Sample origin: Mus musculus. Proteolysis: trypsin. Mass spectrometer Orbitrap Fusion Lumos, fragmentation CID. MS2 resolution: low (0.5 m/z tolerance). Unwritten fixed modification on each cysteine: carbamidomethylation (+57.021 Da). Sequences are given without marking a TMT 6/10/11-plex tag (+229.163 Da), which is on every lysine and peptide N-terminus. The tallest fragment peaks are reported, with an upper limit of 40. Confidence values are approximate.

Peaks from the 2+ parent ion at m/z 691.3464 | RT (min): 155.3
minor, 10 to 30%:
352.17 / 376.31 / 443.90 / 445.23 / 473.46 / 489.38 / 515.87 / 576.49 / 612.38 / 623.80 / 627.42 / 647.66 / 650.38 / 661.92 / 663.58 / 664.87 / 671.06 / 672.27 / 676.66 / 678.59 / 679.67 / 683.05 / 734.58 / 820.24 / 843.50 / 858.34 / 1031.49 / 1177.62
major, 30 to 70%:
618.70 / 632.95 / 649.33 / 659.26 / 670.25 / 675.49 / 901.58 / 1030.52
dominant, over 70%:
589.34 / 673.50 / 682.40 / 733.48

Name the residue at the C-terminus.
It is valine (V).

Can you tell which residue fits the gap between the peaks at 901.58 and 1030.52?
Spacing 128.94 -> glutamate (E), residue mass 129.04.

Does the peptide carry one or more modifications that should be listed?
Yes. On the peptide: oxidation on M8.

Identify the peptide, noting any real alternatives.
{"IQFDPAEM(+15.99)SV": "high, 99%"}

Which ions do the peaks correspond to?
352.17: y3+, 649.33: y6+, 650.38: y6+ isotope, 682.40: parent-H2O++, 733.48: b4+, 734.58: b4+ isotope, 901.58: b6+, 1030.52: b7+, 1031.49: b7+ isotope, 1177.62: b8+

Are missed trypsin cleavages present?
Zero missed sites.